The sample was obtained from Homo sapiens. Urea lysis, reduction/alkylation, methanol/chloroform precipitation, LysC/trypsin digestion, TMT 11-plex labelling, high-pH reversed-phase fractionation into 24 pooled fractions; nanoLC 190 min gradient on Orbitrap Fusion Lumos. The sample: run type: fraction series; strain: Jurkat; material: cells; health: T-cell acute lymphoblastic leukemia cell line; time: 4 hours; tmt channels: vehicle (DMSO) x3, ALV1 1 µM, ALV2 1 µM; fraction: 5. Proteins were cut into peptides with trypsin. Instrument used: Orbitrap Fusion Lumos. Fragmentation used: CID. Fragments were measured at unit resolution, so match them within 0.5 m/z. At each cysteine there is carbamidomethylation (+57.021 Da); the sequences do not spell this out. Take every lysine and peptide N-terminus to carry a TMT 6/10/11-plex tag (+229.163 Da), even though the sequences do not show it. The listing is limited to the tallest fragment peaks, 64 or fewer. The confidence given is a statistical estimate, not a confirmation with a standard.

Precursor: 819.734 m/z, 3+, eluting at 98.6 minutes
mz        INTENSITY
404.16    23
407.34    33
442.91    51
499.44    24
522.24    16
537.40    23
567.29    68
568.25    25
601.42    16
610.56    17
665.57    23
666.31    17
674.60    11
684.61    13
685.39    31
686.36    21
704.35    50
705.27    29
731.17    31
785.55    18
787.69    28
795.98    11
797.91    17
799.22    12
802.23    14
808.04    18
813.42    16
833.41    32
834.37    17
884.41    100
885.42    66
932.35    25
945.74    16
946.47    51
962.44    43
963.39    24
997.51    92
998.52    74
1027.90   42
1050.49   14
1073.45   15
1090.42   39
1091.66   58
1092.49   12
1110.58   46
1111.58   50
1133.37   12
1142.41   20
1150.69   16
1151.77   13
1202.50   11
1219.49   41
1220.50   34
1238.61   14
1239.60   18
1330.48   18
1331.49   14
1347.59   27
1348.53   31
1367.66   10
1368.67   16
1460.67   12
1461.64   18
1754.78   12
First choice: EYYQALLQEQEEHYQTR
Match confidence: 0.99
Modifications: only the fixed ones
Calculated monoisotopic mass: 2456.1811 Da
Intensity explained: 73%
Backbone bonds with an ion: 16 of 16
Protein match: Chondroitin sulfate N-acetylgalactosaminyltransferase 2 (CSGALNACT2, Q8N6G5)
Residues: 55-71
Taxon: Homo sapiens
Neutral mass: 2456.180 Da
Stretches of unproven order: none
Peak identities: y3 = 404.16; y4 = 567.29; y5 = 704.35; y6 = 833.41; y7 = 962.44; y8 = 1090.42; y9 = 1219.49; y9 2+ = 610.56; y10 = 1347.59; y10 2+ = 674.60; y11 = 1460.67; y11 2+ = 731.17; y12 2+ = 787.69; y16 2+ = 1050.49; b2 = 522.24; b3 = 685.39; b4 = 813.42; b5 = 884.41; b5 2+ = 442.91; b6 = 997.51; b6 2+ = 499.44; b7 = 1110.58; b8 = 1238.61; b9 = 1367.66; b9 2+ = 684.61; b14 2+ = 1027.90; b15 2+ = 1091.66; b16 2+ = 1142.41; y8-NH3 = 1073.45; y9-NH3 = 1202.50; y9-H2O 2+ = 601.42; y9 3+ or b4 2+ = 407.34; y4 13C = 568.25; y5 13C = 705.27; y6 13C = 834.37; b5 13C = 885.42; y7 13C = 963.39; b6 13C = 998.52; y9 13C = 1220.50